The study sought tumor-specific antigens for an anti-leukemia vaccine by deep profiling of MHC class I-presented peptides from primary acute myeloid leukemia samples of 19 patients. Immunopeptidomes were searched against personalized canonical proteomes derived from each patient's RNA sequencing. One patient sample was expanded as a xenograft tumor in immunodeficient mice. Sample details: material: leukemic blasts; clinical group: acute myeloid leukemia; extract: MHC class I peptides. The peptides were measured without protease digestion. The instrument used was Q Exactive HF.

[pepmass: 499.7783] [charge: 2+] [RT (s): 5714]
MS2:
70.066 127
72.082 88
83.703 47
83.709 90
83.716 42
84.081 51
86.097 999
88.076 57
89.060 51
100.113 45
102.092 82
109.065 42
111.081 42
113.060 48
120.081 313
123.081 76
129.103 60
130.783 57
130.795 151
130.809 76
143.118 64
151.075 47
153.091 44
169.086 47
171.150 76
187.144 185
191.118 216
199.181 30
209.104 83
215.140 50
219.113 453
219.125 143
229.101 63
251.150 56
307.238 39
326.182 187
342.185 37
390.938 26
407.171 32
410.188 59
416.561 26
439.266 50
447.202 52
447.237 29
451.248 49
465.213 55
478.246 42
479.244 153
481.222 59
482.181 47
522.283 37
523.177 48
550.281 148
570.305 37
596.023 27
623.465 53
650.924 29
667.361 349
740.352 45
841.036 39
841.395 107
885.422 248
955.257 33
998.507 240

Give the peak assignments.
326.18 [y3], 439.27 [y4], 570.31 [y5], 667.36 [y6], 219.11 [b2], 191.12 [a2], 209.10 [internal HA], 229.10 [internal PM], 251.15 [internal IH], 342.19 [internal IPM], 479.24 [internal PMIH], 550.28 [internal PMIHA], 70.07 [imm. P], 72.08 [imm. V], 86.10 [imm. L/I], 120.08 [imm. F]

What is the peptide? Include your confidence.
FAIPMIHAV
Confidence: 99%